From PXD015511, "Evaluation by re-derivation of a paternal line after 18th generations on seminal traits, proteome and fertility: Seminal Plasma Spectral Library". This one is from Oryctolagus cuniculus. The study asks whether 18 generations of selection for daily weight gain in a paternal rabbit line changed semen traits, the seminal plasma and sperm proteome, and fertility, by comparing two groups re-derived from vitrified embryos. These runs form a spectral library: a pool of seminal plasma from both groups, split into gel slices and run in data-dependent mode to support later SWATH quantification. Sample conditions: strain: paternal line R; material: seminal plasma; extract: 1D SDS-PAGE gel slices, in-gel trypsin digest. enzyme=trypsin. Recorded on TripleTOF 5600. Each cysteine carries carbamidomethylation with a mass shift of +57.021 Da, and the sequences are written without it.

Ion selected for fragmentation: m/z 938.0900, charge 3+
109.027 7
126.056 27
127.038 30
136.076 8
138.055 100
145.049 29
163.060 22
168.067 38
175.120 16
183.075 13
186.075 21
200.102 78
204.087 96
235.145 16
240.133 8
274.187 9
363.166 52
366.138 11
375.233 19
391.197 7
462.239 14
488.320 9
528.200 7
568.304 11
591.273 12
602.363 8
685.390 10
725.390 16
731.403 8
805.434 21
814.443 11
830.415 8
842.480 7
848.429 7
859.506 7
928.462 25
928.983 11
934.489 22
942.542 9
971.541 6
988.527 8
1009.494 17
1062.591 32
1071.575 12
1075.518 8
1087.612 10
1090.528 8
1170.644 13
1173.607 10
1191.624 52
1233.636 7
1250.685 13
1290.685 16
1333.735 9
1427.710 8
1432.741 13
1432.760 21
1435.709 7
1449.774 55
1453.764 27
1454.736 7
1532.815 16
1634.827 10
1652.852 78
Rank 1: AQYVEKENLTVR, glycosylated (about 1362 Da of glycan, composition uncertain)
Probability: 0.90
Could also be: none found
Precursor neutral mass: 2811.248 Da
Peak annotations: y(1) = 175.120; y(2) = 274.187; y(3) = 375.233; y(4) = 488.320; y(5) = 602.363; y(6) = 731.403; y(7) = 859.506; y(8) = 988.527; y(9) = 1087.612; y(10) = 1250.685; b(2) = 200.102; b(3) = 363.166; b(4) = 462.239; b(5) = 591.273; b(7) = 848.429; y(7)-NH3 = 842.480; y(10)-NH3 = 1233.636; b(2)-NH3 = 183.075; b(7)-H2O = 830.415; HexNAc fragment oxonium = 138.055; HexNAc-2H2O oxonium = 168.067; HexNAc-H2O oxonium = 186.075; HexNAc oxonium = 204.087; HexHexNAc oxonium = 366.138; Hex2HexNAc oxonium = 528.200; Y0^2+ = 725.390; Y2^2+ = 928.462; Y3^2+ = 1009.494; Y4^2+ = 1090.528; Y0 = 1449.774; Y1 = 1652.852; internal QYV = 391.197; immonium Y = 136.076